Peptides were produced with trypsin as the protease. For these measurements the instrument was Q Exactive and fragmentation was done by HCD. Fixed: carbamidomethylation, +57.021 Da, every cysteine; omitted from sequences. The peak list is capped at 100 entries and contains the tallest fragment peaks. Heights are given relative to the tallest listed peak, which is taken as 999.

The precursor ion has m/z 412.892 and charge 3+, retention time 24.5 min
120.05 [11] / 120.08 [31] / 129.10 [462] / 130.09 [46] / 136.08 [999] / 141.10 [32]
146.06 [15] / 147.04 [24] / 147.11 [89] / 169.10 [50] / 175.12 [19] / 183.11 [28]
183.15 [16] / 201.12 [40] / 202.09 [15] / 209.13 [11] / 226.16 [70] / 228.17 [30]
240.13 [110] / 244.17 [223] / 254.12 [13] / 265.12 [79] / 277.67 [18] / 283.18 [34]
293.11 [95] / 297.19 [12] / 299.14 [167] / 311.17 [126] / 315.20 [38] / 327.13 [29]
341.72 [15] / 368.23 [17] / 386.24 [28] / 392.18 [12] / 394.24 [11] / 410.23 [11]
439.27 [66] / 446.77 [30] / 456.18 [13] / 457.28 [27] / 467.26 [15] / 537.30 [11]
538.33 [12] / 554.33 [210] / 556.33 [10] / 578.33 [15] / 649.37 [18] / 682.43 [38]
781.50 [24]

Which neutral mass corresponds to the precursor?
Computed: 1235.654 Da. Method: (m/z − 1.00728) × 3.

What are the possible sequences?
YYEVKPAAAPK (confident)

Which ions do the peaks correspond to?
129.10,y1-H2O
130.09,y1-NH3
136.08,immonium Y
141.10,int(PA-CO)
147.11,y1
169.10,int(PA)
226.16,y2-H2O
228.17,int(VK)
240.13,int(PAA)
244.17,y2
265.12,int(YE-CO)
277.67,y6^2
293.11,int(YE)
297.19,y3-H2O
299.14,a2
311.17,int(PAAA)
315.20,y3
327.13,b2
341.72,y7^2
368.23,y4-H2O
386.24,y4
446.77,y9-H2O^2
456.18,b3
457.28,y5
554.33,y6
682.43,y7
781.50,y8

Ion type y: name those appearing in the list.
y1, y2, y3, y4, y5, y6, y7 and y8.

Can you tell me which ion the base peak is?
m/z 136.08 represents immonium Y, namely the immonium ion of tyrosine.